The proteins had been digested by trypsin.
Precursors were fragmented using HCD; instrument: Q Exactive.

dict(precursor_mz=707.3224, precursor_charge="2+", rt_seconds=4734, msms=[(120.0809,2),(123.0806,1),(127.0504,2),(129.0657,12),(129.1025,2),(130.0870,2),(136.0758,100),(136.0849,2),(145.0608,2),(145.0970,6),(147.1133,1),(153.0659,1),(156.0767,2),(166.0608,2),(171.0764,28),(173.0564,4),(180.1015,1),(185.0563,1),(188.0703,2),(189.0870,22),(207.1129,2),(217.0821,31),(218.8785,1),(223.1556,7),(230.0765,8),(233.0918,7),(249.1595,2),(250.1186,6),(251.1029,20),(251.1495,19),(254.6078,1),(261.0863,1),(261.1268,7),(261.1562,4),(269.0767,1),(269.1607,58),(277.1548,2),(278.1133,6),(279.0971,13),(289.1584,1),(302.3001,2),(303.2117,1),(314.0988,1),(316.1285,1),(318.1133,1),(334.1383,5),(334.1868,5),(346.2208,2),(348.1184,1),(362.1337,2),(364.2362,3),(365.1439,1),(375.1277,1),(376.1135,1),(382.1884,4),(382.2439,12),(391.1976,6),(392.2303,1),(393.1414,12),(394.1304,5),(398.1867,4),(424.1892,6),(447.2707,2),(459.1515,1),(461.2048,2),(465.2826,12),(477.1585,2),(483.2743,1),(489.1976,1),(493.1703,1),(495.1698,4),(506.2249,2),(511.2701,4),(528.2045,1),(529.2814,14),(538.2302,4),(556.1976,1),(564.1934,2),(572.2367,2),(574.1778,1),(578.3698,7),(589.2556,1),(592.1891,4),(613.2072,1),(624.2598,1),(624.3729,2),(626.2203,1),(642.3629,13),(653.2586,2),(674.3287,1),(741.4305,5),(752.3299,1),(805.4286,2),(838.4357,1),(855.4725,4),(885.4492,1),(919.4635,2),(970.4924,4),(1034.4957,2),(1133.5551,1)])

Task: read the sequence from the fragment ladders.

Precursor (2+) at m/z 707.3224: neutral mass 1412.630 Da.

For the y series, read from the C-terminus and start from water plus a proton (19.018):
y2 269.1607: +250.1429 = possibly H + L/I
y3 382.2439: +113.0832 = L/I
y4 529.2814: +147.0375 = M(+15.99)
y5 642.3629: +113.0815 = L/I
y6 805.4286: +163.0657 = Y
y7 919.4635: +114.0349 = N
y8 1034.4957: +115.0322 = D
How far from the last y ion to MH+? 379.14 = a gap (residues unknown)

The b-ion series, read from the N-terminus, with a start of 1.007 (one proton):
b2 217.0821: +216.0748 = possibly D + T, or E + S
b4 495.1698: +278.0877 = possibly D + Y, or M + M(+15.99)

Between the cleavages of b 217.0821 and y 1034.4957, by the precursor mass: 163.07 = Y

Sequence with mass gaps: [216.0748 Da]YDNYLM(ox)L[250.1429 Da]. Any L could be I.

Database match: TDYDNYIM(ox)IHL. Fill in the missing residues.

TD accounts for the 216.0748 gap (calc. 216.075).
HL accounts for the 250.1429 gap (calc. 250.143).
Total: 1412.628 Da calculated, 1412.630 Da from the precursor.

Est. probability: 99%
Peak assignments: y2 (269.1607), y3 (382.2439), y4 (529.2814), y5 (642.3629), y6 (805.4286), y7 (919.4635), y8 (1034.4957), b2 (217.0821), b4 (495.1698), y2-H2O (251.1495), y3-H2O (364.2362), y4-CH4SO (465.2826), y4-H2O (511.2701), y6-CH4SO (741.4305), y7-CH4SO (855.4725), y8-CH4SO (970.4924), y9-CH4SO (1133.5551), b3-H2O (362.1337), b4-H2O (477.1585), b5-NH3 (592.1891), a2 (189.0870), DN internal (230.0765), YI-CO internal (249.1595), NY-CO internal (250.1186), DY-CO internal (251.1029), IM(ox) internal (261.1268), YI internal (277.1548), NY internal (278.1133), DY internal (279.0971), NYI internal (391.1976), YDN internal (393.1414), M(ox)IH internal (398.1867), YIM(ox) internal (424.1892), DNYI internal (506.2249), NYIM(ox) internal (538.2302), imm. Y (136.0758)